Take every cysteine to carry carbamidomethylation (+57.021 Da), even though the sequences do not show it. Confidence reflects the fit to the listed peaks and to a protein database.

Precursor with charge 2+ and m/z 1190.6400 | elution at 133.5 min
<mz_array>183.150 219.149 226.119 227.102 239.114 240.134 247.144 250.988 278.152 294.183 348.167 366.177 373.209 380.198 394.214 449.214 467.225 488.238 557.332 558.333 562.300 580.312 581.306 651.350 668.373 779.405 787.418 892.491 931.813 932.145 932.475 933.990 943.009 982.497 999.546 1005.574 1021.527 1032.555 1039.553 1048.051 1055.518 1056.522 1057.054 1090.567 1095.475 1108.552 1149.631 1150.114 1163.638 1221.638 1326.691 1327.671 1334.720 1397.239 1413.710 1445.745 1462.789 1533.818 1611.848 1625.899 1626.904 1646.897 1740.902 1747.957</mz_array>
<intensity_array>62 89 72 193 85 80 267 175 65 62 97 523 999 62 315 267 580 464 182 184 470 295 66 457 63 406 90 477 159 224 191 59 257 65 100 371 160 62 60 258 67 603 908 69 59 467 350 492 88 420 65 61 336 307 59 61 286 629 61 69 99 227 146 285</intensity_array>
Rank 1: [Acetyl]-PKDIHTLAQLISAYSLVDPEK [99%]
Elemental formula: C108H174N26O34 | Theoretical neutral mass: 2379.2686 Da | Precursor error: -1.3 ppm | Explained intensity: 49% | Source protein: Signal recognition particle subunit SRP72 (SRP72, O76094) | Protein's organism: Homo sapiens
Peak assignments:
* 373.209 = y3
* 1057.054 = y19^2
* 1533.818 = y14
* 467.225 = internal DIHT
* 366.177 = internal DIH
* 1108.552 = y10
* 488.238 = y4
* 1221.638 = y11
* 1334.720 = y12
* 1462.789 = y13
* 1747.957 = y16
* 1048.051 = y19-18^2
* 943.009 = y17^2
* 1646.897 = y15
* 227.102 = internal PE
* 932.475 = y8-18
* 1021.527 = y9
* 999.546 = y18^2
* 787.418 = y7
* 239.114 = internal HT
* 1445.745 = y13-17
* 933.990 = y17-18^2

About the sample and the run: The sample was taken from Homo sapiens. The sample: strain: K562; material: cultured cells; fraction: SCX fraction 4; method: Q Exactive, label-free. Peptide fragmentation: HCD.